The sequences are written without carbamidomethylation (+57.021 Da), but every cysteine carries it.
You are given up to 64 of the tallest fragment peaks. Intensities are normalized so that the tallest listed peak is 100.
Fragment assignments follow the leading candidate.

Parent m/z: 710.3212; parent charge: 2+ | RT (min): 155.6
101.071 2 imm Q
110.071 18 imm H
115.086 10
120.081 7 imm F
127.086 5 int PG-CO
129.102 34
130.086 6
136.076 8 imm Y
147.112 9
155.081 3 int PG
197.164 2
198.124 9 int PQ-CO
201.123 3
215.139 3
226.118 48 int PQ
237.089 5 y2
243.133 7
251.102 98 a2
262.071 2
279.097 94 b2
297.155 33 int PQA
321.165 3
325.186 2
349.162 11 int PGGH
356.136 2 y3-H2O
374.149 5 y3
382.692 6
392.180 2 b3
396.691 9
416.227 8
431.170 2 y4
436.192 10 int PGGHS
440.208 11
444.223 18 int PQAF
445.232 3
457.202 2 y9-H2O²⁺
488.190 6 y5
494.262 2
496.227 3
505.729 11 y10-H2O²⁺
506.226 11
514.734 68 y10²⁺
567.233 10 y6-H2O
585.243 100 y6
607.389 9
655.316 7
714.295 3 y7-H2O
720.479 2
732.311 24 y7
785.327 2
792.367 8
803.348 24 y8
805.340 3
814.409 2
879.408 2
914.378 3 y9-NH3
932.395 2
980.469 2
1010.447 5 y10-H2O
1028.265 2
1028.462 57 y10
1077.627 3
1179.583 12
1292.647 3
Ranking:
* DYIPQAFPGGHSM [0.99]
Modified residues: none
Molecular formula: C64H90N16O19S
Monoisotopic mass: 1418.6289 Da
Precursor mass error: -0.7 ppm
Matched intensity: 78%
Protein: DNA ligase 3 (LIG3, P49916)
Organism: Homo sapiens
Precursor neutral mass: 1418.628 Da

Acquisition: The sample was taken from Homo sapiens. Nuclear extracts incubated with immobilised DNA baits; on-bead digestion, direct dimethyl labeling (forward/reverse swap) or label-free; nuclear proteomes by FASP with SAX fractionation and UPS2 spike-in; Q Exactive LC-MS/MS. Sample conditions: strain: K562; treatment: none (nuclear proteome); extract: nuclear extract, FASP digest; method: label-free, SAX fractionation; fraction: SAX pH 8. Precursors were fragmented using HCD.